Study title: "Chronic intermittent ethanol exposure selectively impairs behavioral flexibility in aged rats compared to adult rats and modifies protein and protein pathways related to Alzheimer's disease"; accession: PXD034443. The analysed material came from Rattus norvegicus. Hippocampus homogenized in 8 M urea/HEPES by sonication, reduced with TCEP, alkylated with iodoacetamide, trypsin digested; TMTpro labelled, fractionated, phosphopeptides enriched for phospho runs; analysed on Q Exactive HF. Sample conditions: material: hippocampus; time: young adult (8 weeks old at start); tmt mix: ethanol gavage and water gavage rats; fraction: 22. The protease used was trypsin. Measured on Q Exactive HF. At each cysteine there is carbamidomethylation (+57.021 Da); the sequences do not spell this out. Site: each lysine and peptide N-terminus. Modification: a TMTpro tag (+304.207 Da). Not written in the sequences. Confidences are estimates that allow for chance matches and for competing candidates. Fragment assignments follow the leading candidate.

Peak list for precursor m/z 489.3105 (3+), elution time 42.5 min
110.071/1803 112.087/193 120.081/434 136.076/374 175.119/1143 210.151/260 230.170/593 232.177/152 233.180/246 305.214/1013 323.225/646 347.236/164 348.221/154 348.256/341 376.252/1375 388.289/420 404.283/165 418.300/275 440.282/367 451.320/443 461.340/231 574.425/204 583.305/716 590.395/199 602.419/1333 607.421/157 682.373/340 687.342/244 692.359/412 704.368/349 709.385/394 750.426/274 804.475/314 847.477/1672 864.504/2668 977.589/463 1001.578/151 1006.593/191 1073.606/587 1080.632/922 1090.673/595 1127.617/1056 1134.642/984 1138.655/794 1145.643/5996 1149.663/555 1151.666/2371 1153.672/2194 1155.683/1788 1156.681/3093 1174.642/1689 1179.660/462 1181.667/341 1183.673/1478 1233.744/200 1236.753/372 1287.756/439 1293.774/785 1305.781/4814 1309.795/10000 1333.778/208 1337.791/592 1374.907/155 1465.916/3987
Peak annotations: y1 +R = 175.119; y2 +K = 607.421; y4 +PC = 864.504; y5 +I = 977.589; y6 +L = 1090.673; b1 +A = 376.252; b3 +LI = 602.419; y2-17 = 590.395; y3-17 = 750.426; y4-17 = 847.477; a1 = 348.256; a2 = 461.340; a3 = 574.425; p = 1465.916; Imm-R-17 = 112.087; intact tag = 305.214
Likeliest peptide: ALIPCKR
Probability: 0.99
Lower-ranked matches: none in contention
Mods: only the fixed ones
Formula: C53[13C]14H118N14[15N]4O15S
Calculated monoisotopic mass: 1464.9096 Da
Matched intensity: 24%
Protein match: Mammalian ependymin-related protein 1 (Epdr1, Q5XII0)
Location: 84-90